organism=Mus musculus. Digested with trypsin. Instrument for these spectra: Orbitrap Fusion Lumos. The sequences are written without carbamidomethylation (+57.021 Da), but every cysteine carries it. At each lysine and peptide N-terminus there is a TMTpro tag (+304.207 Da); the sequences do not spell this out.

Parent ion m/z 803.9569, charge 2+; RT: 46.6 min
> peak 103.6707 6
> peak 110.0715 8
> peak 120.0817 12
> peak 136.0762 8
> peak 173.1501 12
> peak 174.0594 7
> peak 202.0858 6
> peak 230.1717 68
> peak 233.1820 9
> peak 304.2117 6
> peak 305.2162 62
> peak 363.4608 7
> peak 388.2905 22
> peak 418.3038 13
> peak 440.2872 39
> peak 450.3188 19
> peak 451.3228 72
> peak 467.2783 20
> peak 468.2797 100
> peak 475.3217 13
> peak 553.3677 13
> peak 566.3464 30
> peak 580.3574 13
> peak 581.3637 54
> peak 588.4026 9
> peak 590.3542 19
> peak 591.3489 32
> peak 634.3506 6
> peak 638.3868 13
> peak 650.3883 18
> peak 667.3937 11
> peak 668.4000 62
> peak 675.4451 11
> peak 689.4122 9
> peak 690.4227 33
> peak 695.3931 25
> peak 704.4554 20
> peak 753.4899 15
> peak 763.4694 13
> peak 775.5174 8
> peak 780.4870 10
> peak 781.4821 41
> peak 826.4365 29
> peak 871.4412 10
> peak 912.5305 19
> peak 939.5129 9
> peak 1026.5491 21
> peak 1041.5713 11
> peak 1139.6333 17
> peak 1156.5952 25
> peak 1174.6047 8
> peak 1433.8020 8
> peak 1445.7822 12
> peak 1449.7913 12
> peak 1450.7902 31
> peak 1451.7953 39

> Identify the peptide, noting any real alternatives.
{"YLSLMEDK": "99%"}

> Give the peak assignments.
451.3228: y1 | 566.3464: y2 | 695.3931: y3 | 826.4365: y4 | 939.5129: y5 | 1026.5491: y6 | 1139.6333: y7 | 468.2797: b1 | 581.3637: b2 | 668.4000: b3 | 781.4821: b4 | 912.5305: b5 | 1041.5713: b6 | 1156.5952: b7 | 650.3883: b3-H2O | 763.4694: b4-H2O | 440.2872: a1 | 553.3677: a2 | 753.4899: a4 | 136.0762: Imm-Y | 305.2162: intact tag

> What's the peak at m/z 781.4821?
m/z 781.4821: b4, the first 4 residues (YLSL), charge 1+.

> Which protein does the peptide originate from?
Ryanodine receptor 2 (Ryr2, E9Q401), residues 305 to 312.